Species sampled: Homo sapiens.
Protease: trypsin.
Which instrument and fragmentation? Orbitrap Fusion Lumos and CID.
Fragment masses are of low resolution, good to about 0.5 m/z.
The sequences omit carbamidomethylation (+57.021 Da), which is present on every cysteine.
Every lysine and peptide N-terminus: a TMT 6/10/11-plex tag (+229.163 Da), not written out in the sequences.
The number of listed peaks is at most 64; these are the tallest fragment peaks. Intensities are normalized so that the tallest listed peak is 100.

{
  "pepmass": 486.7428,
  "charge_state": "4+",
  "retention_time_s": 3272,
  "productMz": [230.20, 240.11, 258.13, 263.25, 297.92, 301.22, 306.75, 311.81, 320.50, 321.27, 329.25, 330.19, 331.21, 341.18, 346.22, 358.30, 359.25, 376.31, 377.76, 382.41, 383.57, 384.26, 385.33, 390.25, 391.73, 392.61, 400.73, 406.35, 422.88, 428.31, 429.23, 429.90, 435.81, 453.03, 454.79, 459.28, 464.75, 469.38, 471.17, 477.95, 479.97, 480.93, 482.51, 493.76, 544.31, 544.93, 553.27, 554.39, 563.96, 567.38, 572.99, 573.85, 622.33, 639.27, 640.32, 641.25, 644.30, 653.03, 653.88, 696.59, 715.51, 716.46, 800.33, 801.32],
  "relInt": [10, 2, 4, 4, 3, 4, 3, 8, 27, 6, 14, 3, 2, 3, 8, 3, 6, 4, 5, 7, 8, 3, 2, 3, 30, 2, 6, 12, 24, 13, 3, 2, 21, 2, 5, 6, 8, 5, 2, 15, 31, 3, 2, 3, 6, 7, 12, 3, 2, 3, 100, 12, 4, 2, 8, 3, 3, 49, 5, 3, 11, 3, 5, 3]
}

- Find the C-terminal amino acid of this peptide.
  Residue: lysine (K).

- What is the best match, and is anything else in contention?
  CYSCGEFGHIQK
Chance of being right: 99%

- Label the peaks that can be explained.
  [(376.31, "y1"), (406.35, "y5²⁺"), (479.97, "y6²⁺"), (572.99, "y8²⁺"), (653.03, "y9²⁺"), (435.81, "y9³⁺"), (390.25, "b1"), (553.27, "b2"), (640.32, "b3"), (800.33, "b4"), (320.50, "y6³⁺ or b3²⁺"), (554.39, "b2 iso1"), (641.25, "b3 iso1"), (801.32, "b4 iso1")]